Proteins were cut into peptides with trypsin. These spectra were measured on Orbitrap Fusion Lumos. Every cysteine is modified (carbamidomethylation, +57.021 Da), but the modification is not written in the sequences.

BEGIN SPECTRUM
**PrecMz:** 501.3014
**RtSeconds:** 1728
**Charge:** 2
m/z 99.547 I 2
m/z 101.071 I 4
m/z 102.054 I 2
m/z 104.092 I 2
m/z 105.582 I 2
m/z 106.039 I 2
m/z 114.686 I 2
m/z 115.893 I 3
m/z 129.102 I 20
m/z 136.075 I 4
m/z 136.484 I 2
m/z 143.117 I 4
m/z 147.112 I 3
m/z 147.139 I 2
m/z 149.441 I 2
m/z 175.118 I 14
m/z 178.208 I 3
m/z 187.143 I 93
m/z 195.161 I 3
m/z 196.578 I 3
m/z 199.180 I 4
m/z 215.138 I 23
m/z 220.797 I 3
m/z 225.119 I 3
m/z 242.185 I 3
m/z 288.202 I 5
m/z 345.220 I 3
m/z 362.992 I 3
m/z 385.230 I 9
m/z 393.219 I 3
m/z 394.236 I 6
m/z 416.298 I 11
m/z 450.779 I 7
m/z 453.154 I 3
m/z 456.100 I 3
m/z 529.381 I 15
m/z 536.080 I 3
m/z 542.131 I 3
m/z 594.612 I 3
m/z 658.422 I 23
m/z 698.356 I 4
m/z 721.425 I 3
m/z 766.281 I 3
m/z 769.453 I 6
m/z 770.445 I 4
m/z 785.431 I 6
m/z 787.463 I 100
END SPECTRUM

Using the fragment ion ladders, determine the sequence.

The neutral mass calculated from the precursor m/z 501.3014 and charge 2+ is 1000.588 Da.

y series, reading in from the C-terminus, initial value water plus a proton (19.018):
y1 175.118: +156.100 = R
y2 288.202: +113.084 = L/I
y3 416.298: +128.096 = K
y4 529.381: +113.083 = L/I
y5 658.422: +129.041 = E
y6 787.463: +129.041 = E
Beyond the last y ion, up to the whole peptide (MH+): 214.13 = a gap consistent with L/I + T

So far the sequence reads {214.13}EELKLR, with masses in place of the unread parts. Any L could be I.

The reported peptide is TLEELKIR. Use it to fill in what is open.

Gap 214.13 -> TL (214.132)
Total: 1000.592 Da calculated, 1000.588 Da from the precursor.

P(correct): 0.99
Explained peaks: 175.118 is y1, 288.202 is y2, 416.298 is y3, 529.381 is y4, 658.422 is y5, 787.463 is y6, 394.236 is y6++, 450.779 is y7++, 215.138 is b2, 769.453 is y6-H2O, 770.445 is y6-NH3, 385.230 is y6-H2O++, 187.143 is a2, 242.185 is LK internal, 102.054 is E immonium